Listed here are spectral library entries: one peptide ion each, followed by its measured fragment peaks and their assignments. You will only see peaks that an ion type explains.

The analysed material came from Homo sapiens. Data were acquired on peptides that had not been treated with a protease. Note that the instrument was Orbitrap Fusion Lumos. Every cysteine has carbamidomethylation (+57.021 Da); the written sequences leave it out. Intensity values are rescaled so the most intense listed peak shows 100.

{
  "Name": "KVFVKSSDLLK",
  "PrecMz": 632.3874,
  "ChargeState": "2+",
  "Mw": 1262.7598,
  "peakList": [[129.10, 9, "y1-H2O"], [147.11, 3, "y1"], [228.17, 1, "b2"], [260.20, 1, "y2"], [373.28, 2, "y3"], [474.30, 2, "b4"], [568.34, 3, "y10++"], [662.37, 3, "y6"], [790.46, 3, "y7"], [889.54, 3, "y8"], [891.49, 3, "b8"], [1004.57, 2, "b9"], [1036.60, 23, "y9"], [1117.66, 7, "b10"], [1263.76, 100, "prec"]]
}
Confidence in the match: 0.99

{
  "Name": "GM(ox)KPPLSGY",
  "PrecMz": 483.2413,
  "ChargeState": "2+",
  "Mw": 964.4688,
  "peakList": [[136.08, 39, "imm(Y)"], [141.07, 7, "b2-CH4SO"], [182.08, 77, "y1"], [205.06, 21, "b2"], [239.10, 59, "y2"], [308.20, 9, "int PPL"], [326.13, 19, "y3"], [395.23, 11, "int PPLS"], [436.29, 11, "int KPPL"], [536.27, 10, "y5"], [576.35, 11, "b6-CH4SO"], [633.32, 100, "y6"], [640.35, 32, "b6"], [663.38, 14, "b7-CH4SO"], [720.40, 14, "b8-CH4SO"], [727.38, 23, "b7"], [743.41, 8, "y7-H2O"], [761.42, 87, "y7"], [784.40, 29, "b8"]]
}
Confidence in the match: 0.99